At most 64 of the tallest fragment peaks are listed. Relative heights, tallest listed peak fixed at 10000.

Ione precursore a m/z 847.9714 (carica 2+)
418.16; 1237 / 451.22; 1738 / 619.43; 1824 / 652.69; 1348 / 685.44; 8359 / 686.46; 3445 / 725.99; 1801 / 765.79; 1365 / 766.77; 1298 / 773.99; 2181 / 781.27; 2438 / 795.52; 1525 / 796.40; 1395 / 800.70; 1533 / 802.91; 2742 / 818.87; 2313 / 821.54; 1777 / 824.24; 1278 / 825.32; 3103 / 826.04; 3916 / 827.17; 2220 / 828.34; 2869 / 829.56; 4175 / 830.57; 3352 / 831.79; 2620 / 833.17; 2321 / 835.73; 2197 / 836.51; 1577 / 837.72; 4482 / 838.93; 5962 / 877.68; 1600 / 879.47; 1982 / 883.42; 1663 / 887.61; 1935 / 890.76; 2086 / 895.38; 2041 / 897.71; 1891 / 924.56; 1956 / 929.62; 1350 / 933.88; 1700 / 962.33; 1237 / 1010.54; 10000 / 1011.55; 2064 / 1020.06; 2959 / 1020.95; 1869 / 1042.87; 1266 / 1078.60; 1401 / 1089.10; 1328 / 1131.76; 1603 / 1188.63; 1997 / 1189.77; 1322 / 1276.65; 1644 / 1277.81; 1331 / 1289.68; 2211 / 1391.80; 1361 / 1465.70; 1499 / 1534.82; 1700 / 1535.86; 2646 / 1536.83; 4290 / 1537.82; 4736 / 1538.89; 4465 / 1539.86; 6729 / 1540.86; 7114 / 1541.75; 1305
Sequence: (tmtpro)-TTGMTVDQVLGIR, very high, 99%
Mods: a TMTpro tag on the N-terminus
Chemical formula: C66[13C]7H128N18[15N]2O23S
Theoretical neutral mass: 1693.9357 Da
Intensity explained: 25%
Bonds covered: 5 of 12
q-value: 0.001
Protein match: Centrosomal protein of 290 kDa (CEP290, O15078)
Location: 1966-1978
Identified fragments:
685.44 y(6)
686.46 y(6) M+1
800.70 y(7)
838.93 p-H2O++
895.38 b(6)
1010.54 b(7)
1011.55 b(7) M+1
1131.76 y(10)
1188.63 y(11)
1189.77 y(11) M+1
1289.68 y(12)

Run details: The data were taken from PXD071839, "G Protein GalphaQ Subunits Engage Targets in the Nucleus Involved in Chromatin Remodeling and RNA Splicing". The sample derives from Homo sapiens. Sample details: strain: HEK293A; material: cells; extract: streptavidin pulldown of biotinylated proteins; multiplexed conditions: Galphaq(Q209L)-TurboID, Galphaq(wild type)-TurboID, TurboID-CaaX control. Proteolysis: trypsin. MS2 spectra: CID, acquired on Orbitrap Fusion. Fragment tolerance: 0.5 m/z.